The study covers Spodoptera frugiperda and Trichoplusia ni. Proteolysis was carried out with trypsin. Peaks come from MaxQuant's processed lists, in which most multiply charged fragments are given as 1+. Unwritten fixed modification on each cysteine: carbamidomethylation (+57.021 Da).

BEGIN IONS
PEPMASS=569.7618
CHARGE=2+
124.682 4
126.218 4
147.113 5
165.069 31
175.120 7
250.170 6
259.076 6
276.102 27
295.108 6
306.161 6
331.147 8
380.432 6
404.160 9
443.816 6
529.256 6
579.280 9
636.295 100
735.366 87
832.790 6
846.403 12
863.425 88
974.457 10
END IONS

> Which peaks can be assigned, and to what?
175.120 (y1), 259.076 (b2-17), 276.102 (b2), 306.161 (y2), 331.147 (internal GCL), 404.160 (b3), 579.280 (y4), 636.295 (y5), 735.366 (y6), 846.403 (y7-17), 863.425 (y7), 974.457 (y8-17)

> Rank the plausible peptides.
1) M[Oxidation]QQVGCLMR, 0.99

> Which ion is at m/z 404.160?
The identity of the m/z 404.160 peak is b3: the first 3 residues (MQQ), charge 1+.

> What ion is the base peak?
Identity of m/z 636.295: y5 - the last 5 residues (GCLMR), charge 1+.